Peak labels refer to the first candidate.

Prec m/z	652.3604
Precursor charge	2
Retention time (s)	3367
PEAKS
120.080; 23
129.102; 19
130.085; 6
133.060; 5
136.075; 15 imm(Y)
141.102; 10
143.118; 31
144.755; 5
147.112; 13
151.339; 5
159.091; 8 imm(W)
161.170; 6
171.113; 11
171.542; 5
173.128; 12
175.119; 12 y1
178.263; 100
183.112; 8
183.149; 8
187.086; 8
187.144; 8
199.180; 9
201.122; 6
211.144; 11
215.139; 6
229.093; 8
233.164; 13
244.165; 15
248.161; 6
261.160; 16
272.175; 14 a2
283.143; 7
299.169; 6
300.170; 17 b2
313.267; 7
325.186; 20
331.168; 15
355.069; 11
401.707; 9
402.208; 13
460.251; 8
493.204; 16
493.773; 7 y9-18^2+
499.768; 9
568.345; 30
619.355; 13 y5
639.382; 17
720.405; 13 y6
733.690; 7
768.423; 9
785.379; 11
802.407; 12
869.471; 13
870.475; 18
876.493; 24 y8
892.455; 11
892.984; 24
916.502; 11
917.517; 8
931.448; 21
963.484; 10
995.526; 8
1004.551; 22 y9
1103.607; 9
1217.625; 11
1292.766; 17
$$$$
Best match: LWQGVTPAIYR, confident
Formula: C62H94N16O15 | Theoretical neutral mass: 1302.7085 Da | Mass error: -1.7 ppm | Intensity explained: 16% | Source protein: Mitochondrial uncoupling protein 4 (SLC25A27, A0A096NIT2) | Observed mass: 1302.706 Da

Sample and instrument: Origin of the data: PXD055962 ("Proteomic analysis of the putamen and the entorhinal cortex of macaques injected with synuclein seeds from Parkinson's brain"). The protease used was trypsin. Spectra from Orbitrap Fusion Lumos, fragmentation method HCD.